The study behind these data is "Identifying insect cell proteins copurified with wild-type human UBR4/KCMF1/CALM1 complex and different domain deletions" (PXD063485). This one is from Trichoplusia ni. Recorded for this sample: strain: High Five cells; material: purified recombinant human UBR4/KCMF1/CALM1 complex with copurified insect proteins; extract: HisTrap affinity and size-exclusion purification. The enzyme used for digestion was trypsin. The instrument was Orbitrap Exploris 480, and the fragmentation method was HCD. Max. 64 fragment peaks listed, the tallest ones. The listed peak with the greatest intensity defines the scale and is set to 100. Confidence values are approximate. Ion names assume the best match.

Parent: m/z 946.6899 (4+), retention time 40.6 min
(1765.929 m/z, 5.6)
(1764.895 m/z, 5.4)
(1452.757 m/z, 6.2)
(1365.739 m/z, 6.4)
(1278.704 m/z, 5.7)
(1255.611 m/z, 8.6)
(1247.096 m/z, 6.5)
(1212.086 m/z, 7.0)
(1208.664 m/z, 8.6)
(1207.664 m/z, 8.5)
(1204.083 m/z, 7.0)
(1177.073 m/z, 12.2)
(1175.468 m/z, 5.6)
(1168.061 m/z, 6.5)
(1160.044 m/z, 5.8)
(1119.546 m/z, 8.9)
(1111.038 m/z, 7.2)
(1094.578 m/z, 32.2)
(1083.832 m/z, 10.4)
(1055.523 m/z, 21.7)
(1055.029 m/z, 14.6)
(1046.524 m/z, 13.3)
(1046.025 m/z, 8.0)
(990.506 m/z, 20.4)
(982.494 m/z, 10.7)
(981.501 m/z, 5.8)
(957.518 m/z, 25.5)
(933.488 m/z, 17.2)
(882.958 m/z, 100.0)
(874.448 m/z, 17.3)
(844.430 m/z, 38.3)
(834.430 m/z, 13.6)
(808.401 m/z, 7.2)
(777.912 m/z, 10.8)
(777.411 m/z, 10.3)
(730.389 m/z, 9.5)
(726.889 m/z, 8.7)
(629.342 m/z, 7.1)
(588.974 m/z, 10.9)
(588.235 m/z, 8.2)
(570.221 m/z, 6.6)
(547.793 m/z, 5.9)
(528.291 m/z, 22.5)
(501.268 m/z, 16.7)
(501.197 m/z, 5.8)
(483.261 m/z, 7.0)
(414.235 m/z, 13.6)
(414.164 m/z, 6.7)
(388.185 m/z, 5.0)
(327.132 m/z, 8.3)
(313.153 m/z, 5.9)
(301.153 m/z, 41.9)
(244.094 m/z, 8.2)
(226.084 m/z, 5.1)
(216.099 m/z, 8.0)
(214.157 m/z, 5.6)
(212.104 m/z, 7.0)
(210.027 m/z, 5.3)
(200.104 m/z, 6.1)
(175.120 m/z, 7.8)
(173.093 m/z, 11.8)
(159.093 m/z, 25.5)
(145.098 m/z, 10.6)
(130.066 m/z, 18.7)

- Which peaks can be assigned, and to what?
  175.120	y1
528.291	y4
629.342	y5
730.389	y6
844.430	y7
957.518	y8
1094.578	y9
547.793	y9^2
1207.664	y10
1278.704	y11
1365.739	y12
1452.757	y13
726.889	y13^2
777.411	y14^2
834.430	y15^2
1764.895	y16
882.958	y16^2
588.974	y16^3
933.488	y17^2
990.506	y18^2
1055.029	y19^2
1119.546	y20^2
1212.086	y22^2
808.401	y22^3
1255.611	y23^2
173.093	b2
301.153	b3
414.235	b4
501.268	b5
874.448	y16-17^2
981.501	y18-18^2
1046.025	y19-18^2
1046.524	y19-17^2
1111.038	y20-17^2
1168.061	y21-17^2
1247.096	y23-17^2
483.261	b5-18
145.098	a2
200.104	internal AQ
212.104	internal PN
216.099	internal NT
226.084	internal NE-18
244.094	internal NE
313.153	internal NTP
327.132	internal PDN
414.164	internal SPDN
501.197	internal PDNSS
159.093	imm. W
777.912	y14^2 M+1
1055.523	y19^2 M+1
1208.664	y10 M+1

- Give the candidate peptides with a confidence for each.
  TAQLSPDNSSSWSANEENTPNTSSALHINTTPQQR
Chance of being right: 99%
Close rivals: none found

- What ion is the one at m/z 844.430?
  The ion at m/z 844.430 is y7, corresponding to the last 7 residues (NTTPQQR), charge 1+.

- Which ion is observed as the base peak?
  m/z 882.958 is identified as y16^2, representing the last 16 residues (PNTSSALHINTTPQQR), charge 2+.

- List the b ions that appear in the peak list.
  b2, b3, b4 and b5.

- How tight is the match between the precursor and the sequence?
  Theory gives m/z 946.6915; the error is then -1.7 ppm.